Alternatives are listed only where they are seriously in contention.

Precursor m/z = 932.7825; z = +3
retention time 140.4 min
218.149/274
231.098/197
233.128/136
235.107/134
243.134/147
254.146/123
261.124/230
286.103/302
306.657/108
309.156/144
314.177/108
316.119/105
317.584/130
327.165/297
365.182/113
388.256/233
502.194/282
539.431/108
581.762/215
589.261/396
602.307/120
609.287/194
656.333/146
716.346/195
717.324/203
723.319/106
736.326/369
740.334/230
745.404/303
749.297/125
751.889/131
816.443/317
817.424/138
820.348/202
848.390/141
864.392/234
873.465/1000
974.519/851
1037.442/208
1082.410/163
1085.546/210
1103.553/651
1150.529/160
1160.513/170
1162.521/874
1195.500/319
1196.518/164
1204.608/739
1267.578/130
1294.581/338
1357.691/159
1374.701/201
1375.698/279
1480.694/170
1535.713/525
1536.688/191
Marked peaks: 218.149: y2 +AK; 388.256: y4 +AV; 745.404: y7 +DLE; 816.443: y8 +A; 873.465: y9 +G; 974.519: y10 +T; 1103.553: y11 +E; 1204.608: y12 +T; 1374.701: y14 +GL; 751.889: y15^2 +Q; 589.261: b5; 736.326: b6 +F; 864.392: b7 +Q; 1082.410: b9 +DC; 1195.500: b10 +I; 1294.581: b11 +V; 1085.546: y11-H2O; 1357.691: y14-NH3; 235.107: a2; 231.098: int. TE; 243.134: int. LE; 309.156: int. PTQ-H2O; 327.165: int. PTQ; 1375.698: y14 M+1
Candidate: FDPTQFQDCIVQGLTETGADLEAVAK
Conf.: near certain
Not ruled out: none close
Modifications: none; Matched intensity: 56%; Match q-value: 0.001; Order not shown by the fragments: F1-Q5, D8-C9, G13-L14, D20-E22, A23-V24, A25-K26

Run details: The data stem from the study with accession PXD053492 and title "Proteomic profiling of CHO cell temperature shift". The analysed material came from Cricetulus griseus. Conditions of this sample: strain: CHO-K1 (monoclonal antibody producing); material: cells; medium: SFM-II; treatment: temperature shift to 31 °C. The proteins had been digested by trypsin. Which instrument and fragmentation? Orbitrap Eclipse and HCD.